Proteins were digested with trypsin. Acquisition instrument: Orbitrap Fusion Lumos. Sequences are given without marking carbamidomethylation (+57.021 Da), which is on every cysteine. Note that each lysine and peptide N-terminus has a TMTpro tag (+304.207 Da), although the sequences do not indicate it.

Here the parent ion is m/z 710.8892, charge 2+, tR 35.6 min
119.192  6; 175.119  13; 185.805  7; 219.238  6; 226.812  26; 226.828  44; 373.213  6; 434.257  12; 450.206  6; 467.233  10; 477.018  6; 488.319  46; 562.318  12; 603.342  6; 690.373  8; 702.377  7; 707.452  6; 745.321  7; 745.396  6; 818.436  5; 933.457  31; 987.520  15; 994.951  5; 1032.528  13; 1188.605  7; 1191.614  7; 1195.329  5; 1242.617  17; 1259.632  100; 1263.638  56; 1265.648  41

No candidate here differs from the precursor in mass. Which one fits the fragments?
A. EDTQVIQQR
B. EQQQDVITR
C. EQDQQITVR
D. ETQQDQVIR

Option B.

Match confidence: 99%
Explained peaks:
488.319 → y4
933.457 → b5
987.520 → y8
1032.528 → b6
175.119 → y1
434.257 → b1
562.318 → b2
690.373 → b3
702.377 → parent-NH3^2
603.342 → y5
818.436 → b4